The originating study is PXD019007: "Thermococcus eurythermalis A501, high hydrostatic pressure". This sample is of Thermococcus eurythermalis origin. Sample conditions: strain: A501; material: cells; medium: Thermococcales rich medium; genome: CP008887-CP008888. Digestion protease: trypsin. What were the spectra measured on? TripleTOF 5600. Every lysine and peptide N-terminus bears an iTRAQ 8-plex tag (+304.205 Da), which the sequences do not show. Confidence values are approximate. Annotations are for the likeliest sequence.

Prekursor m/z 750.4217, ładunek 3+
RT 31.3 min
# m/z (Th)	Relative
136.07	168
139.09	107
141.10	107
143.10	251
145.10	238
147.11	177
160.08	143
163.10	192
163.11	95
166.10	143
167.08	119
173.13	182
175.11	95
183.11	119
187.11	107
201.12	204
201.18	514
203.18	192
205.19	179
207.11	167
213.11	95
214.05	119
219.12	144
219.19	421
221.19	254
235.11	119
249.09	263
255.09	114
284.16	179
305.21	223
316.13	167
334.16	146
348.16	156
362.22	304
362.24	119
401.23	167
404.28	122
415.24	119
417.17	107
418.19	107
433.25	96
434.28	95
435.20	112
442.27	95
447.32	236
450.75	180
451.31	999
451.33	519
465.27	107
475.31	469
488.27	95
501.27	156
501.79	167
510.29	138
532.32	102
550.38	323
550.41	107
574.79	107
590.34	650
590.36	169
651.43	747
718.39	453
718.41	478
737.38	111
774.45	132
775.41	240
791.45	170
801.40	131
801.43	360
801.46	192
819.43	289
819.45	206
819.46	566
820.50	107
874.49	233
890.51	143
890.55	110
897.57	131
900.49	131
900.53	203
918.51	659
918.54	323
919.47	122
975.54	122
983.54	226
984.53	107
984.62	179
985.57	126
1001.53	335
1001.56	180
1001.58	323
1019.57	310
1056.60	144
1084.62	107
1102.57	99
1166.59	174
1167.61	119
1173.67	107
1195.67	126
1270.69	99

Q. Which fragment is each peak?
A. 451.31 -> y1, 651.43 -> y3, 918.51 -> b6, 590.34 -> b3, 718.41 -> b4, 475.31 -> b2, 801.43 -> b5-H2O, 550.38 -> y2, 1019.57 -> b7, 447.32 -> a2, 819.45 -> b5, 1001.56 -> b7-H2O, 984.62 -> y6, 1166.59 -> b8, 791.45 -> a5, 897.57 -> y5, 900.49 -> b6-H2O, 362.24 -> b1

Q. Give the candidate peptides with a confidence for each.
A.
1) GIDQTVTM[Oxidation]VSFVTVK - 99%

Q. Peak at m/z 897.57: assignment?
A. The ion observed at m/z 897.57 is y5. It represents the last 5 residues (FVTVK), charge 1+.

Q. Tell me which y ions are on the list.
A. y1, y2, y3, y5 and y6.

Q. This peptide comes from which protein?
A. Transcriptional regulator (TEU_02135, A0A097QRY9), residues 133 to 147.